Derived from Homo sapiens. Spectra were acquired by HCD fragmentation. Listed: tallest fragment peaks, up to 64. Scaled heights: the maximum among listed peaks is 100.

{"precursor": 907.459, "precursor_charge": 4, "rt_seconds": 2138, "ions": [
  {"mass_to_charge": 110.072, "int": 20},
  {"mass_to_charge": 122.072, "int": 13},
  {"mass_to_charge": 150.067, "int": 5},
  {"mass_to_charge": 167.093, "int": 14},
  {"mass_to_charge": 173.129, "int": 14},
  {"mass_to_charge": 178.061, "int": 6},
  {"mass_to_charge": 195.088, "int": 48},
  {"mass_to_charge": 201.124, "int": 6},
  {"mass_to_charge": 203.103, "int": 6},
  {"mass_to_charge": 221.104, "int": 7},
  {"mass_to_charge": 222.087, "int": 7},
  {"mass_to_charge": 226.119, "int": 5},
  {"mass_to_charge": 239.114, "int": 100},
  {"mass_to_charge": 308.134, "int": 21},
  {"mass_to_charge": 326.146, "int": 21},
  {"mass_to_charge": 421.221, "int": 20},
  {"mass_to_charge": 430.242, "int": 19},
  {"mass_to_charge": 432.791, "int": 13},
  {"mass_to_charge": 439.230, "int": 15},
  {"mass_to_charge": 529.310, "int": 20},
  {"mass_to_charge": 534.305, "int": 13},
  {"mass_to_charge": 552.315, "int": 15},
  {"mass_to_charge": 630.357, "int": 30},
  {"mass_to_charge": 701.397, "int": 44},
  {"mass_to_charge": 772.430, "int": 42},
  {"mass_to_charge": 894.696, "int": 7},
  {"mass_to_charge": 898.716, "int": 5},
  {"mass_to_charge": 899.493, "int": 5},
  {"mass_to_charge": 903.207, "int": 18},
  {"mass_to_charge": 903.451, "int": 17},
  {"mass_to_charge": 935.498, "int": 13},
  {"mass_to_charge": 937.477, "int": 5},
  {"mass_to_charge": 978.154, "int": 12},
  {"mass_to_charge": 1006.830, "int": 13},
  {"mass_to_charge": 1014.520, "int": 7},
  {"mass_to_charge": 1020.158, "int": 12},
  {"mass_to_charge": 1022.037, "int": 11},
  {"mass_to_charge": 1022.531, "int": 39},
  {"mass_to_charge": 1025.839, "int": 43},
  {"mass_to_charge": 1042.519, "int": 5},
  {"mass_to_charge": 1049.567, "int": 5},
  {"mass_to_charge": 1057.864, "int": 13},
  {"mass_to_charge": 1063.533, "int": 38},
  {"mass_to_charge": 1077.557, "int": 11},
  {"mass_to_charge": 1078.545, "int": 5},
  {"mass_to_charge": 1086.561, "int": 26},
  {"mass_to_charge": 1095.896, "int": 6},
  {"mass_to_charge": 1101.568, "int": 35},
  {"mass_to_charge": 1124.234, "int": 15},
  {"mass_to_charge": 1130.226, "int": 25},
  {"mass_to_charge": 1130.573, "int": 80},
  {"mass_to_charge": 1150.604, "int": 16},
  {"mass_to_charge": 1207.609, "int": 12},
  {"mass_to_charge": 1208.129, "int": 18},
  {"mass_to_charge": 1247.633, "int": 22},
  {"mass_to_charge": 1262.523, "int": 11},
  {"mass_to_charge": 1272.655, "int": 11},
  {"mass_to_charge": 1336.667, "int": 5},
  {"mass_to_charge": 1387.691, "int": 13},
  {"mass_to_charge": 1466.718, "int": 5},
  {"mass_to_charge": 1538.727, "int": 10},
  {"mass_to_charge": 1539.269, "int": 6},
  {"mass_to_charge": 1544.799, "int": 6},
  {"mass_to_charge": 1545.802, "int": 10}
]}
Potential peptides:
1) THSLLGSGTTEENKENDLRPSLPQSYAATVARPS (firm)
Molecular formula: C153H248N46O56; Calculated mass: 3625.7972 Da; Intensity explained: 61%; Protein: WD repeat domain phosphoinositide-interacting protein 1 (WIPI1, Q5MNZ9); Protein's organism: Homo sapiens
Ions assigned:
239.114 b2
701.397 y7
1025.839 y29^3
772.430 y8
1022.531 y10
1063.533 y30^3
630.357 y6
1086.561 y20^2
1247.633 y12
326.146 b3
308.134 b3-18
421.221 b4-18
529.310 y5
110.072 H immonium
430.242 y4
903.207 precursor-17^4
903.451 precursor-17^4 isotope
439.230 b4
552.315 b5
173.129 int SL-28
935.498 y9
534.305 b5-18
1006.830 y28^3
1077.557 y20-18^2
1022.037 y19^2
1545.802 y15 isotope
221.104 b2-18
201.124 int SL
203.103 y2
1544.799 y15
1336.667 y24^2
226.119 int PQ
937.477 b10-18